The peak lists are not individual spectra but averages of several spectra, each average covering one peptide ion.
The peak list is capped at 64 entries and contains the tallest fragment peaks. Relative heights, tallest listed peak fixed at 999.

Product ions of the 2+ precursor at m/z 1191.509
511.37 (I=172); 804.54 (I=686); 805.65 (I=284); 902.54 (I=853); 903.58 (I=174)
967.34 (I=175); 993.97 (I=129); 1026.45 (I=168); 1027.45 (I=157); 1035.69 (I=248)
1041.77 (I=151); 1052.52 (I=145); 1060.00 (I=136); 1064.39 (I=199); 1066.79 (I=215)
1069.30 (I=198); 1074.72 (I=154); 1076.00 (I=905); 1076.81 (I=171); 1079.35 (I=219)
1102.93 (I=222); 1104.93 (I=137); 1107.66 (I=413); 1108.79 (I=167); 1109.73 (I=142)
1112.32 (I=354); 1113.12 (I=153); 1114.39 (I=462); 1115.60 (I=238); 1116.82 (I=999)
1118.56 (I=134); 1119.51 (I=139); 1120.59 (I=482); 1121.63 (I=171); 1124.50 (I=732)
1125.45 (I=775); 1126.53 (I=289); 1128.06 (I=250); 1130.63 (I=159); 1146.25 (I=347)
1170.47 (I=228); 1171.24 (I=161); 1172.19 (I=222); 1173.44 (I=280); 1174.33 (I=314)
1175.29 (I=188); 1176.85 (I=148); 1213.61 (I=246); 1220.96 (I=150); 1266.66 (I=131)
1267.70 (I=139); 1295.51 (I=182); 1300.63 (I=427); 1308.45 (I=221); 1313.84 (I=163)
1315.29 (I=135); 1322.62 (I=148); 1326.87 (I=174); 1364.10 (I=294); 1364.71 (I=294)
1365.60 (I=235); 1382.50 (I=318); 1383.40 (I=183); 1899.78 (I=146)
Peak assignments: y(5)-H3PO4 at 511.37; y(8)-H3PO4 at 804.54; y(8) at 902.54; y(8) isotope at 903.58; y(9)-NH3 at 1052.52; b(9)-H2O at 1064.39; y(9) at 1069.30; y(11) at 1213.61; b(12)-H2O at 1295.51; y(12) at 1300.63; b(12) at 1313.84; b(13)-H3PO4 at 1382.50; b(13)-H3PO4 isotope at 1383.40; b(18)-H3PO4 or y(17) at 1899.78
Candidates: {"(+28.03)-LSSS(+79.97)PQC(+57.02)TLSGSS(+79.97)PPVGS(+79.97)LPK(+28.03)": "55%", "(+28.03)-LSS(+79.97)SPQC(+57.02)TLSGSS(+79.97)PPVGS(+79.97)LPK(+28.03)": "15%", "(+28.03)-LS(+79.97)SSPQC(+57.02)TLSGSS(+79.97)PPVGS(+79.97)LPK(+28.03)": "10%"}
The peaks do not settle the modification site.

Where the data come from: Sample organism: Arabidopsis thaliana. Fragmentation by CID. Fragment masses are of low resolution, good to about 0.5 m/z.